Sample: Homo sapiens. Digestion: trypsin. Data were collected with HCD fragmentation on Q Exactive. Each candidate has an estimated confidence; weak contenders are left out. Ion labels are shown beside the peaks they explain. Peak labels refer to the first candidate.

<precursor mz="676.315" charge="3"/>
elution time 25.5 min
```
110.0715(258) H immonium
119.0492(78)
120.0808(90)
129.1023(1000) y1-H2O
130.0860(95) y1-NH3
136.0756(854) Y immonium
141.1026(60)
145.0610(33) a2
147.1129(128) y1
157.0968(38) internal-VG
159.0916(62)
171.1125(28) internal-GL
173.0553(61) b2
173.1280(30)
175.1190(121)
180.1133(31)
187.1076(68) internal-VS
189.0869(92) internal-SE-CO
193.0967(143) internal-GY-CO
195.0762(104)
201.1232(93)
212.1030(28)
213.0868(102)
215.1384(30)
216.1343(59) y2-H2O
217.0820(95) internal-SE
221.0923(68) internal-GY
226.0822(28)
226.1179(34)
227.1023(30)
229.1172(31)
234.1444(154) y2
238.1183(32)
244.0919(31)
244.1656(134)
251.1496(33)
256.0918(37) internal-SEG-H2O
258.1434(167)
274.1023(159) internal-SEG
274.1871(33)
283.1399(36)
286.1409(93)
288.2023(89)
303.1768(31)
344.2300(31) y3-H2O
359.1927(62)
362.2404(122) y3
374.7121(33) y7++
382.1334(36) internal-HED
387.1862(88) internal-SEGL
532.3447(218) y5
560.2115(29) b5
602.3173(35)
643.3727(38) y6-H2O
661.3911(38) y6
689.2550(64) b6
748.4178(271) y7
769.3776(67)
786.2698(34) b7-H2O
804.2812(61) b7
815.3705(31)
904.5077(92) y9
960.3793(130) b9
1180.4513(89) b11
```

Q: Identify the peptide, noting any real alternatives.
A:
#1 DGSYHEDVGYGVSEGLKSK - 0.99

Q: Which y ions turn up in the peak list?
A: y1, y2, y3, y5, y6, y7 and y9.

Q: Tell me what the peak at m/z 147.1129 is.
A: The ion observed at m/z 147.1129 is y1. It represents the last residue (K), charge 1+.